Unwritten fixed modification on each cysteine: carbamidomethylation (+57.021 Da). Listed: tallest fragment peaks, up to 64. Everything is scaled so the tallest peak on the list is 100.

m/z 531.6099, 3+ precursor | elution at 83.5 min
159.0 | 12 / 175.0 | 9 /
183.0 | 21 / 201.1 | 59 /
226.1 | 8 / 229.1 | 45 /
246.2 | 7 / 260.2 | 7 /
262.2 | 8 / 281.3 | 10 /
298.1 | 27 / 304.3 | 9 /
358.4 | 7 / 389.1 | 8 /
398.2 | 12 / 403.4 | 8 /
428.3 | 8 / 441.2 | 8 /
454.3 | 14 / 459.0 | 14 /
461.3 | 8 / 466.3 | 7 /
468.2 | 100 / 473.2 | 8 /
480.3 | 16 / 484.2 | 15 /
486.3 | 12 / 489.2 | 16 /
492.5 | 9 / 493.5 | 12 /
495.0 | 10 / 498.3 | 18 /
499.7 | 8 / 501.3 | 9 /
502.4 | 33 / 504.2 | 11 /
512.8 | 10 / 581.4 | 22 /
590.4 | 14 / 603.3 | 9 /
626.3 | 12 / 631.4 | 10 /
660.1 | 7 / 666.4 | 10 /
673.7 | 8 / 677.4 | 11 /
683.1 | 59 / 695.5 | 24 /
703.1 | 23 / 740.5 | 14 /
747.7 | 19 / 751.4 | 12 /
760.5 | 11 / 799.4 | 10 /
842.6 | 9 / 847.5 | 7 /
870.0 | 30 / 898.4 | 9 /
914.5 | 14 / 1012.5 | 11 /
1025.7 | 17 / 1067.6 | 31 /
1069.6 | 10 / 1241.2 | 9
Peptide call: VECHPGAFNIAHLK
Reliability: almost certain
Modified residues: only the fixed ones; Chemical formula: C71H109N21O19S; Share of listed intensity explained: 43%; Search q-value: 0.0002
Explained peaks:
260.2	y2 +LK
468.2	y4 +AH
581.4	y5 +I
695.5	y6 +N
842.6	y7 +F
486.3	y9^2 +GA
1067.6	y10 +P
683.1	y12^2 +CH
747.7	y13^2 +E
229.1	b2 +VE
389.1	b3 +C
751.4	b7
898.4	b8 +F
1012.5	b9 +N
677.4	y6-H2O
201.1	a2

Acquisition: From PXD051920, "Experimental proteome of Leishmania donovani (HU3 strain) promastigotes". Biological source: Leishmania donovani. Sample details: strain: HU3; material: promastigote cells; time: mid-logarithmic growth phase; medium: RPMI with 10% fetal bovine serum and hemin. Peptides were produced with trypsin as the protease. What were the spectra measured on? LTQ Orbitrap Velos. Fragment tolerance: 0.5 m/z.